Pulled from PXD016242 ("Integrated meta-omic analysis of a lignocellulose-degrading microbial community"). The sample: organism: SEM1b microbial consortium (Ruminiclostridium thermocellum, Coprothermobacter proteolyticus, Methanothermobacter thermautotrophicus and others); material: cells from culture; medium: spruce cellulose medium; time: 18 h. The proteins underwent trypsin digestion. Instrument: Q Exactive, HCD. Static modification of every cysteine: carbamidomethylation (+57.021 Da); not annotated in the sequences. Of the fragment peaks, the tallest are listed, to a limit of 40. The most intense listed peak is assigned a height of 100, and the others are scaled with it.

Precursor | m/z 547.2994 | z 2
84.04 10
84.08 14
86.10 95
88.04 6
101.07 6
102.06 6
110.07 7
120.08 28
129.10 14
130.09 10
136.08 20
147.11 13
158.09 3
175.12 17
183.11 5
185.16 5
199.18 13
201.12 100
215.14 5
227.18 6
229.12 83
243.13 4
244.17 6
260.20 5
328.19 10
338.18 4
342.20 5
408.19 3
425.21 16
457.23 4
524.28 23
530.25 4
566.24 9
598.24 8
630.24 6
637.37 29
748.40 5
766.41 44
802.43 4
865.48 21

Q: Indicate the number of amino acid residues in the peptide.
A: Length: 9 residues.

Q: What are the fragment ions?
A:
201.12: a2
86.10: immonium L/I
229.12: b2
766.41: y6
637.37: y5
524.28: y4
865.48: y7
136.08: immonium Y
175.12: y1
425.21: y3
328.19: b3
84.04: immonium E-H2O
88.04: a1
102.06: immonium E
342.20: internal LVE
215.14: internal EL-CO
748.40: y6-H2O
338.18: y2
457.23: b4
243.13: internal EL
408.19: y3-NH3
158.09: y1-NH3

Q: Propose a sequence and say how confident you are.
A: DLVELVSYR - 99%

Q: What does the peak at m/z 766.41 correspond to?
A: m/z 766.41, ion y6, the last 6 residues (ELVSYR), charge 1+.

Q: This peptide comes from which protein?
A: Aluminum resistance family protein (Cst_c15850, L7VQ69, Thermoclostridium stercorarium), residues 258 to 266.

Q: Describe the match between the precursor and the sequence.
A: The computed m/z is 547.2980; the error is therefore +2.5 ppm.

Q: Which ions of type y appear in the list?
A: y1, y2, y3, y4, y5, y6 and y7.